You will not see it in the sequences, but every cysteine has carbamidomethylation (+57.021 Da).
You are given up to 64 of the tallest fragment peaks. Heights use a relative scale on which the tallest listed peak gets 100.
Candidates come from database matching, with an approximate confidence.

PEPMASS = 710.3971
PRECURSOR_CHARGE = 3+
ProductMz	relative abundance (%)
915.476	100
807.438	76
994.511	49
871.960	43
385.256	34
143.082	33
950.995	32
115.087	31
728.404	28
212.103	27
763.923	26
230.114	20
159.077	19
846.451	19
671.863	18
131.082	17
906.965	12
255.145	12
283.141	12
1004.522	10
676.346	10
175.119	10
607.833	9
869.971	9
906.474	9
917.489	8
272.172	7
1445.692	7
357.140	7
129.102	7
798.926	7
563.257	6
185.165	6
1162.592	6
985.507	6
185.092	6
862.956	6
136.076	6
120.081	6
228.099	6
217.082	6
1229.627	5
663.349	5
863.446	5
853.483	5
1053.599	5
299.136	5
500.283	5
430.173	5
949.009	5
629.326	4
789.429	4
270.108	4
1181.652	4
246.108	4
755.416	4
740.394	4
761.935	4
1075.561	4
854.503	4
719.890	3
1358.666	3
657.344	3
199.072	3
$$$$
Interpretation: LVKSQLQGLSASAGLLEQMR 90%
PTMs: none; Precursor error: +1.0 ppm; Share of listed intensity explained: 10%; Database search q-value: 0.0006; Stretches of unproven order: L1-L9, E17-M19
Peak annotations: 175.119 [y1] | 563.257 [y4] | 676.346 [y5] | 789.429 [y6] | 846.451 [y7] | 917.489 [y8] | 1004.522 [y9] | 1075.561 [y10] | 1162.592 [y11] | 185.165 [a2]

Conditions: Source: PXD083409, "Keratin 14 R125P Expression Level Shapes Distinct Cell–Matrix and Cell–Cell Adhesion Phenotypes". Organism: Homo sapiens. Digestion: trypsin. Run on Q Exactive HF.